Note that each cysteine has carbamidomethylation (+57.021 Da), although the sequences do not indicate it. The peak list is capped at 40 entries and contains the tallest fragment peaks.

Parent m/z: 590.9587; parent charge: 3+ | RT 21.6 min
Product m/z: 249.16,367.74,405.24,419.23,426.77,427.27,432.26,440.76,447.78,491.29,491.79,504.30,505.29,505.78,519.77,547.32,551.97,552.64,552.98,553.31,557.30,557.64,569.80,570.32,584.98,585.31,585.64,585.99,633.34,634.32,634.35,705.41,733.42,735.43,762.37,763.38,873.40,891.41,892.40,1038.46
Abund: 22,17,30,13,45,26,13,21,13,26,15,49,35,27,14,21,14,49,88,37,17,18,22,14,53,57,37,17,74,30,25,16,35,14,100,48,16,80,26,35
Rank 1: DFRKSVFEEEVRET - firm
Modifications: none; Chemical formula: C77H119N21O27; Calculated mass: 1769.8584 Da; Precursor error: -2.3 ppm; Intensity explained: 57%; Bonds covered: 10 of 13; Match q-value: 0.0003; Species: Homo sapiens
Peak identities:
mz,ion
249.16,y2
405.24,y3
419.23,b3
440.76,b7++
504.30,y4
519.77,y8++
547.32,b4
552.98,y13+++
585.31,precursor-H2O+++
633.34,y5
705.41,a6
733.42,b6
762.37,y6
763.38,y6 iso1
873.40,y7-H2O
891.41,y7
892.40,y7 iso1
1038.46,y8

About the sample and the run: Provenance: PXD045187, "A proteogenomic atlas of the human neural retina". Biological source: Homo sapiens. Experimental condition: material: neural retina; clinical group: healthy (no visual impairment). Digested with chymotrypsin. The instrument was timsTOF Pro 2. Fragments were measured at unit resolution, so match them within 0.5 m/z.